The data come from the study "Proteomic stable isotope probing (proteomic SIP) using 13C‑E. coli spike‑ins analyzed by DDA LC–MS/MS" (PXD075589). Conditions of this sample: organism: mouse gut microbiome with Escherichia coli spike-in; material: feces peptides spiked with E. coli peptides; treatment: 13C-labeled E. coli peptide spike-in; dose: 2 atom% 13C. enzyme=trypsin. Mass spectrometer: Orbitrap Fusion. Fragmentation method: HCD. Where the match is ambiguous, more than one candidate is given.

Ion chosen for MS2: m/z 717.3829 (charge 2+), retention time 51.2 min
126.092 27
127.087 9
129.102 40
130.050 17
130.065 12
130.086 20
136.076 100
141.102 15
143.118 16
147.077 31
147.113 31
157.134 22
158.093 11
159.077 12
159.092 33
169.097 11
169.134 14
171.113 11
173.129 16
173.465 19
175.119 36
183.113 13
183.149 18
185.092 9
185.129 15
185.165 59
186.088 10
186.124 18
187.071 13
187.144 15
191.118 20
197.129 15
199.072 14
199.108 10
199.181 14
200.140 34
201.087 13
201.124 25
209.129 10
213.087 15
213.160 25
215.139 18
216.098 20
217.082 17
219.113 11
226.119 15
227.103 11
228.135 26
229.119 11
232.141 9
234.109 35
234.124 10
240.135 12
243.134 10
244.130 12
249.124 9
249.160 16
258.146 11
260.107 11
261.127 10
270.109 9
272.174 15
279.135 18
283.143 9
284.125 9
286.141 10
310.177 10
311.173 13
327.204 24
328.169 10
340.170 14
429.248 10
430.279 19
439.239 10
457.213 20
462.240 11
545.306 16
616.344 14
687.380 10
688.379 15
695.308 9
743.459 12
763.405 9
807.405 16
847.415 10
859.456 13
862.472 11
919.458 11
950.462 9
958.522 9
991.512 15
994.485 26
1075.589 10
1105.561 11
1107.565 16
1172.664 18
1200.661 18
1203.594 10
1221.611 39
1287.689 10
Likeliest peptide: VINLFRPTMGASQ, very high, 99%
Molecular formula: C63H104N18O18S | Matched intensity: 24% | Cleavages seen: 7 of 12 | Measured neutral mass: 1432.751 Da | Order not fixed by the main ion series: V1-I2, P7-A11
What each peak is: 130.050 = y1-NH3, 147.077 = y1, 185.165 = a2, 213.160 = b2, 216.098 = y2-H2O, 217.082 = y2-NH3, 234.109 = y2, 260.107 = internal MGA, 310.177 = b3-NH3, 327.204 = b3, 743.459 = b6, 847.415 = y8, 994.485 = y9, 1107.565 = y10, 1172.664 = a11, 1200.661 = b11, 1203.594 = y11-H2O, 1221.611 = y11, 1287.689 = b12